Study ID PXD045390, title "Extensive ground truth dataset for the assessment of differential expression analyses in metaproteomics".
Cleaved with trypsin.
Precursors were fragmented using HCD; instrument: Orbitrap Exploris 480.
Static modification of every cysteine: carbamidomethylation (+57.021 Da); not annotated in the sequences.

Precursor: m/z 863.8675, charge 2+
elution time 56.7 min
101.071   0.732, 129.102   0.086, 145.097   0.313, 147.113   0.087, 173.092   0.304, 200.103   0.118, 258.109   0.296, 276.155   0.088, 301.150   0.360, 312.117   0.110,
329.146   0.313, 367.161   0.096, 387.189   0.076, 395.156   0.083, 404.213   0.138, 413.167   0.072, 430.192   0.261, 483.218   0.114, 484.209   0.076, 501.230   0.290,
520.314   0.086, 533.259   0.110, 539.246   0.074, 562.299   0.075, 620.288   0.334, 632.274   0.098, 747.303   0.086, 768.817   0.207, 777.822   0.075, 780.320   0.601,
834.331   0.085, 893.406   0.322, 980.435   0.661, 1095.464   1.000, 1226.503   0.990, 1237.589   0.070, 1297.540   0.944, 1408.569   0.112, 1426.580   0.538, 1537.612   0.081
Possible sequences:
#1 TAQEAMDSLCSEQEK	almost certain, 99%
Modified residues: only the fixed ones; Molecular formula: C67H111N19O30S2; Precursor mass error: +1.1 ppm; Bond coverage: 13 of 14
Ions assigned: 147.113 y(1); 276.155 y(2); 404.213 y(3); 533.259 y(4); 620.288 y(5); 780.320 y(6); 893.406 y(7); 980.435 y(8); 1095.464 y(9); 1226.503 y(10); 1297.540 y(11); 1426.580 y(12); 777.822 y(13)++; 173.092 b(2); 301.150 b(3); 430.192 b(4); 501.230 b(5); 632.274 b(6); 747.303 b(7); 834.331 b(8); 129.102 y(1)-H2O; 387.189 y(3)-NH3; 1408.569 y(12)-H2O; 1537.612 y(13)-NH3; 768.817 y(13)-H2O++; 413.167 b(4)-NH3; 483.218 b(5)-H2O; 484.209 b(5)-NH3; 145.097 a(2); 200.103 AQ internal; 258.109 QE internal; 329.146 AQE internal; 101.071 imm Q